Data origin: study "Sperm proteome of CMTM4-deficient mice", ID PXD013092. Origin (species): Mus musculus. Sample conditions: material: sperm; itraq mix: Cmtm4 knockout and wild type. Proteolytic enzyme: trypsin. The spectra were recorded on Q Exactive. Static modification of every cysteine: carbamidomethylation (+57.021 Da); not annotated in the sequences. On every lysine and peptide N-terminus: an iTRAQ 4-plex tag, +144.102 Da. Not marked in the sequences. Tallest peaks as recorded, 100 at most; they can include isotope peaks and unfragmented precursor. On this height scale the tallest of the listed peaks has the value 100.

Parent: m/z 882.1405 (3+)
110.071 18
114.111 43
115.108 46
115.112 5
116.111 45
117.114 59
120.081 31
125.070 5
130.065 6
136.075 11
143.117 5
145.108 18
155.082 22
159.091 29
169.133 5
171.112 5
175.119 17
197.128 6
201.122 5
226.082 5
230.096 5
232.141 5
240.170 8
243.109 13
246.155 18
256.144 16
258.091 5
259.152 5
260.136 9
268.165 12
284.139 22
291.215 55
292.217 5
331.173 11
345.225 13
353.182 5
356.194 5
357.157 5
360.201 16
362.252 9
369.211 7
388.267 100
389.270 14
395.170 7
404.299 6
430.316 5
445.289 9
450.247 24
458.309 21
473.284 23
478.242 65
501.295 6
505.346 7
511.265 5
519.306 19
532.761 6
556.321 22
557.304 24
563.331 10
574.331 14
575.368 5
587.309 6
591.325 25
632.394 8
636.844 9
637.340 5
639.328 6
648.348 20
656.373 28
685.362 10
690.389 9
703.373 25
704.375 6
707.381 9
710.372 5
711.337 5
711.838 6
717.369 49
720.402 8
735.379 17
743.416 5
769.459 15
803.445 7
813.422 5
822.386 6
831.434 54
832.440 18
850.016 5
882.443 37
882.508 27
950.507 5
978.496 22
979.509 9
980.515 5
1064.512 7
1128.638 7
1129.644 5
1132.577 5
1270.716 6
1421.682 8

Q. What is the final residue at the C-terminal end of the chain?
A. Lysine, i.e. K.

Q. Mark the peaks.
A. y1+ = 291.215; y2+ = 388.267; y3+ = 519.306; y4+ = 632.394; y9+ = 1270.716; b1+ = 232.141; b2+ = 360.201; b3+ = 473.284; b4+ = 574.331; b5+ = 703.373; b6+ = 831.434; b7+ = 978.496; b9+ = 1132.577; y3-H2O+ = 501.295; y5-NH3+ = 743.416; b4-H2O+ = 556.321; b4-NH3+ = 557.304; b5-H2O+ = 685.362; b6-H2O+ = 813.422; a3+ = 445.289; a7+ = 950.507; int PGI = 268.165; int LNQ = 356.194; int PWLN = 511.265; int PWLNQ = 639.328; immonium F = 120.081; immonium W = 159.091; intact tag = 145.108; tag reporter = 114.111; tag reporter = 115.108; tag reporter = 115.112; tag reporter = 116.111; tag reporter = 117.114; y1+ 13C = 292.217; y2+ 13C = 389.270; b5+ 13C = 704.375; b6+ 13C = 832.440

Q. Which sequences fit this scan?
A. SQLTEQFPGIEPWLNQIMPK
Probability: 99%